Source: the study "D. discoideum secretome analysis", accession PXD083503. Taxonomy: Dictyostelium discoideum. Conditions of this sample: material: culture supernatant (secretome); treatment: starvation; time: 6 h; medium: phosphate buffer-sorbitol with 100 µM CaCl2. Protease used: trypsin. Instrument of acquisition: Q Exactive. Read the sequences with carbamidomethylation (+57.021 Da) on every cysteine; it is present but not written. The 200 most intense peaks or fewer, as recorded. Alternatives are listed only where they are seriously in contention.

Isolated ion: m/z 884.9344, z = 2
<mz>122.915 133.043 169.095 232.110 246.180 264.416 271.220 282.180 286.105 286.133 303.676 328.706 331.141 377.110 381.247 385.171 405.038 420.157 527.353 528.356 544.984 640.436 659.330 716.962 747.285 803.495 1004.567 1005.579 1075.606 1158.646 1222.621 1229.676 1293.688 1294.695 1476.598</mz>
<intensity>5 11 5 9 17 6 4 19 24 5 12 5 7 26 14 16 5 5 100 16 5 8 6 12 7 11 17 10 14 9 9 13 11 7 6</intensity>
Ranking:
- TDCVAM[Oxidation]ASNYIPAIVK | 0.99
Modifications: oxidation on M6
Formula: C76H125N19O25S2
Theoretical neutral mass: 1767.8535 Da
Precursor error: +0.4 ppm
Matched intensity: 71%
Backbone bonds with an ion: 8 of 15
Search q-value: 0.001
Species: Dictyostelium discoideum
Precursor neutral mass: 1767.854 Da
Order not shown by the fragments: T1-C3, A5-M6, S8-N9, P12-I14, V15-K16
What each peak is: 133.04 (imm(C(cam))) | 169.10 (int. PA) | 246.18 (y2) | 282.18 (int. IPA) | 331.14 (int. CVA) | 377.11 (b3) | 381.25 (int. PAIV) | 527.35 (y5) | 528.36 (y5 M+1) | 640.44 (y6) | 747.29 (b7-H2O) | 803.50 (y7) | 1004.57 (y9) | 1005.58 (y9 M+1) | 1075.61 (y10) | 1158.65 (y11-CH4SO) | 1229.68 (y12-CH4SO) | 1293.69 (y12) | 1294.70 (y12 M+1)